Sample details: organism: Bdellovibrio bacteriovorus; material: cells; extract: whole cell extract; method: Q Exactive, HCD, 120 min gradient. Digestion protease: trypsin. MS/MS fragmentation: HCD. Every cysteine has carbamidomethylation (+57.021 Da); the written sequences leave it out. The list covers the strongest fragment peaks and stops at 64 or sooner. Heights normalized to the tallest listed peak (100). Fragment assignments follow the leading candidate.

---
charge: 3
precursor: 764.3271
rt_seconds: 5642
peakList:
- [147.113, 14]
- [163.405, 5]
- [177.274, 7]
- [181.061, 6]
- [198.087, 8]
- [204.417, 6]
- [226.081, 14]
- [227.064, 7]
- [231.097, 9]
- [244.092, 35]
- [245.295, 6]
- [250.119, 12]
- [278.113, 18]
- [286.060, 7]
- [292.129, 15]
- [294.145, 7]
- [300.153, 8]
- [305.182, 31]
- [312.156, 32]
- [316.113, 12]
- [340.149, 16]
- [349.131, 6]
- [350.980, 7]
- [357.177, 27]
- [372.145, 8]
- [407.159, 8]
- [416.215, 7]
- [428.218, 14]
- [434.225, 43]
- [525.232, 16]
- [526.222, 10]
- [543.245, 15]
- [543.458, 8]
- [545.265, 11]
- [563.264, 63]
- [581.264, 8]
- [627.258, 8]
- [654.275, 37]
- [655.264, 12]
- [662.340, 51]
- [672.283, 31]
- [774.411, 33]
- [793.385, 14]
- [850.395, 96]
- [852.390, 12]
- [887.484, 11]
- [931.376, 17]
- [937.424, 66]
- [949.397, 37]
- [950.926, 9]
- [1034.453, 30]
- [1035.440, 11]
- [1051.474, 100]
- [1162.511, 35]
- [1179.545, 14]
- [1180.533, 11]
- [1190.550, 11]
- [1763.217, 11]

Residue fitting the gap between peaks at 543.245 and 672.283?
A residue mass of 129.043, that of glutamate (E), matches the observed gap of 129.038.

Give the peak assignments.
| m/z | ion |
|---|---|
| 147.113 | y1 |
| 305.182 | y3 |
| 434.225 | y4 |
| 563.264 | y5 |
| 662.340 | y6 |
| 793.385 | y7 |
| 850.395 | y8 |
| 937.424 | y9 |
| 1051.474 | y10 |
| 1179.545 | y11 |
| 244.092 | b2 |
| 357.177 | b3 |
| 428.218 | b4 |
| 543.245 | b5 |
| 672.283 | b6 |
| 949.397 | b8 |
| 416.215 | y4-H2O |
| 545.265 | y5-H2O |
| 1034.453 | y10-NH3 |
| 1162.511 | y11-NH3 |
| 581.264 | y11-H2O²⁺ |
| 226.081 | b2-H2O |
| 227.064 | b2-NH3 |
| 340.149 | b3-NH3 |
| 525.232 | b5-H2O |
| 526.222 | b5-NH3 |
| 654.275 | b6-H2O |
| 655.264 | b6-NH3 |
| 931.376 | b8-H2O |
| 250.119 | int(YN-CO) |
| 278.113 | int(YN) |
| 292.129 | int(YQ) |
| 300.153 | int(DIA) |
| 316.113 | int(ADE) |
| 407.159 | int(EYN) |

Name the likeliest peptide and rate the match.
QDIADEYNYQNSGMVEEGTK - very high

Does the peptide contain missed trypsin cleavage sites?
Count: 0.

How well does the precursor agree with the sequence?
The theoretical value, m/z 764.3305, yields a relative error of -4.4 ppm.

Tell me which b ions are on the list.
b2, b3, b4, b5, b6 and b8.